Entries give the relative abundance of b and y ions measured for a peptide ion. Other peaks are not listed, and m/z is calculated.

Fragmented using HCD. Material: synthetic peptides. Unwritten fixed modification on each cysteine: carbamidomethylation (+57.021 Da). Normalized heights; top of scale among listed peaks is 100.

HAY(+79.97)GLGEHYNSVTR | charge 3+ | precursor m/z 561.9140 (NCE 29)
175.119 24 (y1)
209.103 33 (b2)
276.167 6 (y2)
375.235 7 (y3)
438.720 52 (y7^2)
462.267 27 (y4)
473.184 100 (b8^2)
531.752 8 (y9^2)
554.716 10 (b9^2)
576.310 86 (y5)
611.737 18 (b10^2)
616.805 17 (y11^2)
622.238 8 (b5)
679.260 7 (b6)
738.319 37 (y12^2)
739.373 100 (y6)
773.838 57 (y13^2)
808.303 63 (b7)
876.432 15 (y7)

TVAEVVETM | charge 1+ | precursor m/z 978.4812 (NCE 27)
201.123 20 (b2)
251.106 16 (y2)
272.160 24 (b3)
380.149 8 (y3)
401.203 99 (b4)
500.271 100 (b5)
578.285 6 (y5)
599.340 30 (b6)
728.383 14 (b7)
829.430 10 (b8)

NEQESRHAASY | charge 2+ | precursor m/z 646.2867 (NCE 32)
182.081 24 (y1)
244.093 34 (b2)
269.113 48 (y2)
340.150 5 (y3)
372.151 20 (b3)
372.667 4 (b6^2)
441.197 91 (b7^2)
476.715 100 (b8^2)
501.194 6 (b4)
512.234 92 (b9^2)
524.744 17 (y9^2)
548.246 9 (y5)
555.750 41 (b10^2)
589.265 14 (y10^2)
704.347 13 (y6)
744.327 33 (b6)
791.379 44 (y7)
881.386 23 (b7)
920.422 61 (y8)
952.423 16 (b8)
1023.460 13 (b9)
1048.481 68 (y9)
1177.523 5 (y10)

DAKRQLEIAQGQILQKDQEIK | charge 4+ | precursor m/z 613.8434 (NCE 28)
147.113 43 (y1)
260.197 57 (y2)
421.230 43 (b7^2)
477.772 43 (b8^2)
501.285 29 (y8^2)
513.291 29 (b9^2)
517.298 14 (y4)
577.320 43 (b10^2)
605.831 29 (b11^2)
632.325 29 (y5)
646.025 29 (b17^3)
650.367 57 (y11^2)
669.860 86 (b12^2)
713.402 14 (y18^3)
714.396 57 (y12^2)
726.402 57 (b13^2)
731.726 29 (b19^3)
749.915 100 (y13^2)
756.101 29 (y19^3)
760.420 29 (y6)
782.944 14 (b14^2)
806.457 43 (y14^2)
841.453 29 (b7)
888.479 29 (y7)
1001.563 29 (y8)

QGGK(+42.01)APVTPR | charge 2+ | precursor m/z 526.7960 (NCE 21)
175.119 1 (y1)
186.087 2 (b2)
243.109 6 (b3)
272.172 21 (y2)
373.219 18 (y3)
413.214 7 (b4)
462.767 2 (y9^2)
472.288 2 (y4)
484.251 12 (b5)
569.341 100 (y5)
640.378 33 (y6)
680.373 2 (b7)
781.420 3 (b8)
867.505 4 (y8)
924.526 2 (y9)

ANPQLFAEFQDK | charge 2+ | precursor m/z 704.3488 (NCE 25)
186.087 5 (b2)
262.140 1 (y2)
390.198 1 (y3)
411.199 2 (b4)
524.283 3 (b5)
537.267 3 (y4)
611.809 100 (y10^2)
666.309 3 (y5)
668.830 1 (y11^2)
671.351 1 (b6)
737.346 7 (y6)
884.415 15 (y7)
997.499 11 (y8)
1125.557 2 (y9)
1222.610 8 (y10)

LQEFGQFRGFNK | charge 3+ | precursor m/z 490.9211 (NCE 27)
147.113 5 (y1)
242.150 25 (b2)
261.156 6 (y2)
371.193 4 (b3)
384.711 2 (y6^2)
448.741 2 (y7^2)
465.246 2 (y4)
477.251 17 (y8^2)
550.785 34 (y9^2)
615.307 100 (y10^2)
621.347 2 (y5)
662.825 1 (b11^2)
679.336 25 (y11^2)
768.415 4 (y6)
896.474 1 (y7)
953.495 8 (y8)
1100.564 2 (y9)

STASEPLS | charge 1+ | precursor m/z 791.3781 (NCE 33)
189.087 6 (b2)
219.134 11 (y2)
260.124 5 (b3)
316.187 100 (y3)
347.156 9 (b4)
445.229 3 (y4)
476.199 6 (b5)
573.251 3 (b6)